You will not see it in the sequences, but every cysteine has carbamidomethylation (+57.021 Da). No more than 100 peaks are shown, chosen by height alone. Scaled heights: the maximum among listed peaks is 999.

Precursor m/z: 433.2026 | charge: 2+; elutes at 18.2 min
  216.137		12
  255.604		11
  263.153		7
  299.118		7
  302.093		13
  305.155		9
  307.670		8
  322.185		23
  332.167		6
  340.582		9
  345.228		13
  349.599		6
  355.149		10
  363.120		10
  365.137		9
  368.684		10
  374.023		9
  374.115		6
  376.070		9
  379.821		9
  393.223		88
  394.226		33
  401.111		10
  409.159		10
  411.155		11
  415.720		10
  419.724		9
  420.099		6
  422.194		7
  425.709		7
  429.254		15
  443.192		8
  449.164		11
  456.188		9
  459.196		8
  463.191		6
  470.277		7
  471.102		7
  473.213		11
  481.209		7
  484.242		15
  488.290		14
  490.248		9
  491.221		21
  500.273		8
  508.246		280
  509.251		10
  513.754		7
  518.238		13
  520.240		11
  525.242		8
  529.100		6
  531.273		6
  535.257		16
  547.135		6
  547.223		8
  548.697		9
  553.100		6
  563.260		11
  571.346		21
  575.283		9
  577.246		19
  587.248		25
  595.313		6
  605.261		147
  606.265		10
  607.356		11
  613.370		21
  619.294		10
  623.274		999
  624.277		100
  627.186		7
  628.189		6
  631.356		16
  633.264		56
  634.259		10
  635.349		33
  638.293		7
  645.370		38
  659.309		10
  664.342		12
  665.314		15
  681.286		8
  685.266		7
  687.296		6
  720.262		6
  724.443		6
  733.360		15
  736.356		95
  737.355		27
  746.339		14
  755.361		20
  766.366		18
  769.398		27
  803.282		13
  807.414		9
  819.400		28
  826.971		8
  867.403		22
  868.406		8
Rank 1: EIDDAFR [99%]
Modifications: none | Calculated monoisotopic mass: 864.3977 Da | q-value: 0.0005 | From protein: SUI1 domain-containing protein (PDIGIT_LOCUS6971, A0A9W4XJ72) | Observed mass: 864.391 Da
Identified fragments: 623.274 [y5], 508.246 [y4], 605.261 [y5-H2O], 624.277 [y5 M+1], 736.356 [y6], 393.223 [y3], 394.226 [y3 M+1], 737.355 [y6 M+1], 322.185 [y2], 491.221 [y4-NH3], 449.164 [internal-DDAF], 606.265 [y5-H2O M+1], 368.684 [y6 2+], 509.251 [y4 M+1], 305.155 [y2-NH3]

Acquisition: Species of origin: Periconia digitata. The sample: strain: Y3 (CNCM I-4278); material: mycelium. The proteins had been digested by trypsin. The spectra were recorded on timsTOF Pro.